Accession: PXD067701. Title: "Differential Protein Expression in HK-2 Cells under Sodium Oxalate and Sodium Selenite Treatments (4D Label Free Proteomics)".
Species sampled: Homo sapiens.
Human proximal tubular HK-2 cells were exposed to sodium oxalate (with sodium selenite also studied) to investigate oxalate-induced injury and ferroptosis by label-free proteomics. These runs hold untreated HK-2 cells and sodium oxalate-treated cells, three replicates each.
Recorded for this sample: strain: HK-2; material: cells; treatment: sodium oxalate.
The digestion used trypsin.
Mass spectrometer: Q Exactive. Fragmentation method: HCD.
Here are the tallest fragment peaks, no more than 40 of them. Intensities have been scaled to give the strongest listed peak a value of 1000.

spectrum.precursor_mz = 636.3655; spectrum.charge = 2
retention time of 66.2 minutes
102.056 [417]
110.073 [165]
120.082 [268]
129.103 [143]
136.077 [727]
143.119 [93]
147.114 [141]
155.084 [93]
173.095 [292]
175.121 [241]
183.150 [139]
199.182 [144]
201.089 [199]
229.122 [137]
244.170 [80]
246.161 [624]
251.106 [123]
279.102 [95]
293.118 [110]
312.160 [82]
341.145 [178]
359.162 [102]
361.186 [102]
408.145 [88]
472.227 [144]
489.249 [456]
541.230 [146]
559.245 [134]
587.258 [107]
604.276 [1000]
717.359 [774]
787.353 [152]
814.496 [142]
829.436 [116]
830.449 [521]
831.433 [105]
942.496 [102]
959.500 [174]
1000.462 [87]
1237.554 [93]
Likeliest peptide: EGATVVILNMPK (moderate)
What each peak is: 489.25 = y4; 102.06 = a1; 341.15 = b4-18; 472.23 = y4-17; 129.10 = y1-18; 814.50 = y7; 147.11 = y1; 359.16 = b4; 244.17 = y2